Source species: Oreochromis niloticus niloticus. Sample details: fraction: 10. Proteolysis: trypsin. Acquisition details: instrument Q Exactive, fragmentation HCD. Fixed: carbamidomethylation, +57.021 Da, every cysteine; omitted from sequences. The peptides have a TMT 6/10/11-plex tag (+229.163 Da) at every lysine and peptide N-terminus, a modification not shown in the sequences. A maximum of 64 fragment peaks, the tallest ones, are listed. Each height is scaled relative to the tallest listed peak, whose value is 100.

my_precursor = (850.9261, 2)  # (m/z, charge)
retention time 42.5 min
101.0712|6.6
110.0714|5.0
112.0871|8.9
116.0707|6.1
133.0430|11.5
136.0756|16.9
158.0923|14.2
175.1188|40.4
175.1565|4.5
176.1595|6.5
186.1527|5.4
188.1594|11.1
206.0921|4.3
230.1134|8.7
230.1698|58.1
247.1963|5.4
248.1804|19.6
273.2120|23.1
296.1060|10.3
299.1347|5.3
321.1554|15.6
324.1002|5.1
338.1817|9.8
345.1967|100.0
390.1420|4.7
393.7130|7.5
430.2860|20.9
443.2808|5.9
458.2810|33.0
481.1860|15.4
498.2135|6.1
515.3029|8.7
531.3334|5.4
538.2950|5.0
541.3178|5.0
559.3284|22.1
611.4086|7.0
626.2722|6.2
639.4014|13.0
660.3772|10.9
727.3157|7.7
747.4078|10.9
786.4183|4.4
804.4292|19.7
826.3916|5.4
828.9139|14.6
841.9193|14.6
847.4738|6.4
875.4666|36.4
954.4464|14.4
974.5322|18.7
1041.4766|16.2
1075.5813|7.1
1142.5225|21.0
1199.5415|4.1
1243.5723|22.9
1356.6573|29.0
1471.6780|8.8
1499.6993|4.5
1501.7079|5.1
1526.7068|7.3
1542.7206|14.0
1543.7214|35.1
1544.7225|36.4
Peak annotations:
y1+	175.1188
y2+	338.1817
y3+	498.2135
y4+	626.2722
y5+	727.3157
y6+	826.3916
y8+	954.4464
y9+	1041.4766
y10+	1142.5225
y11+	1243.5723
y12+	1356.6573
b1+	345.1967
b2+	458.2810
b3+	559.3284
b4+	660.3772
b5+	747.4078
b6+	804.4292
b7+	875.4666
b8+	974.5322
b9+	1075.5813
y1-NH3+	158.0923
y2-NH3+	321.1554
y3-NH3+	481.1860
b3-H2O+	541.3178
b6-H2O+	786.4183
a2+	430.2860
a3+	531.3334
a7+	847.4738
p-H2O++	841.9193
internal TQ	230.1134
internal CY-CO	296.1060
internal CY	324.1002
internal TQC	390.1420
immonium Q	101.0712
immonium R-NH3	112.0871
immonium C(cam)	133.0430
immonium Y	136.0756
whole tag	230.1698
Putative peptide: DLTTSGAVTQCYR
Match confidence: confident, 99%
Could also be: none
Modified residues: only the fixed ones
Molecular formula: C68[13C]4H118N19[15N]O25S
Monoisotopic mass: 1699.8402 Da
Precursor error: -1.5 ppm
Matched intensity: 71%
Cleavages seen: 12 of 12
Organism: Oreochromis niloticus